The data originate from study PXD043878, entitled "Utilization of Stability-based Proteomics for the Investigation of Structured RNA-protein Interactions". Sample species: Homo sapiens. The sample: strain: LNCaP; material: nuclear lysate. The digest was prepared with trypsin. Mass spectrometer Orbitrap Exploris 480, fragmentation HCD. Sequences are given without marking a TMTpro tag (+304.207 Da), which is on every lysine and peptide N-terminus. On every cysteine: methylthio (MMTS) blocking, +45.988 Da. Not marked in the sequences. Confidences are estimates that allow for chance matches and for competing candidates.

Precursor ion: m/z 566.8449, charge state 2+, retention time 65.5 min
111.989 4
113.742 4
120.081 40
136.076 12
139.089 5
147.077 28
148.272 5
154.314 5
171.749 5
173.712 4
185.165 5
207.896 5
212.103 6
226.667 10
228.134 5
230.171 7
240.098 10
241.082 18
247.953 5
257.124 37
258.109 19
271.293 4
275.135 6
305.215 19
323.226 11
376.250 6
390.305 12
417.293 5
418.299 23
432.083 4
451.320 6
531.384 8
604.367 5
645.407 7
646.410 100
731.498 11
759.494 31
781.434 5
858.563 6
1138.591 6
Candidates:
- LLDLVQQ (firm)
Elemental formula: C45[13C]7H90N10[15N]2O15 | Theoretical neutral mass: 1131.6824 Da | Share of listed intensity explained: 59% | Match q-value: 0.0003 | Source protein: NHP2-like protein 1 (SNU13, P55769) | Residues: 22-28 | Taxon: Homo sapiens | Precursor neutral mass: 1131.675 Da | Termini: one end was not made by the enzyme | Order not shown by the fragments: none
Ions assigned:
111.989 4 ?
113.742 4 ?
120.081 40 ?
136.076 12 ?
139.089 5 ?
147.077 28 y1
148.272 5 ?
154.314 5 ?
171.749 5 ?
173.712 4 ?
185.165 5 ?
207.896 5 ?
212.103 6 ?
226.667 10 ?
228.134 5 int(VQ)
230.171 7 ?
240.098 10 ?
241.082 18 ?
247.953 5 ?
257.124 37 y2-H2O
258.109 19 y2-NH3
271.293 4 ?
275.135 6 y2
305.215 19 whole tag
323.226 11 ?
376.250 6 ?
390.305 12 a1
417.293 5 ?
418.299 23 b1
432.083 4 ?
451.320 6 ?
531.384 8 b2
604.367 5 ?
645.407 7 ?
646.410 100 b3
731.498 11 a4
759.494 31 b4
781.434 5 ?
858.563 6 b5
1138.591 6 ?